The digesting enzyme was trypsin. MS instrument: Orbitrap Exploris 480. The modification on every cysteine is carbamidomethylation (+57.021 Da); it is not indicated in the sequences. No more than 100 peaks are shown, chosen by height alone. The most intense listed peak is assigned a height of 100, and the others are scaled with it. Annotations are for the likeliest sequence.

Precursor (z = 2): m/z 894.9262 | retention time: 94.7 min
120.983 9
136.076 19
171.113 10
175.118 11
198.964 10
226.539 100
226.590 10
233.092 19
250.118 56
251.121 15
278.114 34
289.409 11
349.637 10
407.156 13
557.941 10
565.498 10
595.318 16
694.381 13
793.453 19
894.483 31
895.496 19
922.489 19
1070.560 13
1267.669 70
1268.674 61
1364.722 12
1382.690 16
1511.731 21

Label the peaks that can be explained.
175.118 y1, 595.318 y5, 694.381 y6, 793.453 y7, 922.489 y8, 1267.669 y11, 1382.690 y12, 1511.731 y13, 278.114 b2, 407.156 b3, 250.118 a2, 136.076 immonium Y, 251.121 a2 isotope, 1268.674 y11 isotope

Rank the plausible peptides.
{"NYEDPTFEVVSSVFR": "99%"}

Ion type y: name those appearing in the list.
y1, y5, y6, y7, y8, y11, y12 and y13.